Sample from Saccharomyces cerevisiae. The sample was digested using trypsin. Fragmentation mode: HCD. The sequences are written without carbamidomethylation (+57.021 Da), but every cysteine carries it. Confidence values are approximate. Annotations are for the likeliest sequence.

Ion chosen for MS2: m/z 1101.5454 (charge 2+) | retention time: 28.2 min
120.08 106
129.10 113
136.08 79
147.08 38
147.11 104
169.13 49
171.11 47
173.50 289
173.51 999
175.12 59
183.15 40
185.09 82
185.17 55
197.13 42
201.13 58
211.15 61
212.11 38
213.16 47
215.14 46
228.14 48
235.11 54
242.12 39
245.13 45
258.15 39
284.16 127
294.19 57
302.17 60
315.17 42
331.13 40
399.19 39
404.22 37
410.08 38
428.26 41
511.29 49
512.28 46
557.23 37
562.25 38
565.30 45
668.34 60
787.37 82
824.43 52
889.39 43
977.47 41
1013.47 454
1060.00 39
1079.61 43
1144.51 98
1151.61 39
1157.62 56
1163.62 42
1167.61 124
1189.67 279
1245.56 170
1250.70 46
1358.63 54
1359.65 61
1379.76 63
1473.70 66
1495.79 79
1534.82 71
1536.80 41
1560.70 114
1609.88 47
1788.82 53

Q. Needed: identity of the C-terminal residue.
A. K, that is, lysine.

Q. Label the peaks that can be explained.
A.
m/z 120.08: imm. F
m/z 129.10: y1-18
m/z 136.08: imm. Y
m/z 147.11: y1
m/z 185.09: b2-18
m/z 284.16: b3-18
m/z 294.19: y2
m/z 302.17: b3
m/z 315.17: int NLS
m/z 331.13: int SQD
m/z 428.26: int TVLN
m/z 511.29: b5-18
m/z 512.28: b5-17
m/z 557.23: int PESQD
m/z 787.37: y6
m/z 1013.47: y8
m/z 1144.51: y9
m/z 1245.56: y10
m/z 1358.63: y11
m/z 1560.70: y13

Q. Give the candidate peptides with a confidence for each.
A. TTVLNLSDLTMPESQDYFK
P(correct): 0.99

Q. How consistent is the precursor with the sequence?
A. The computed m/z is 1101.5354; the error is therefore +9.1 ppm.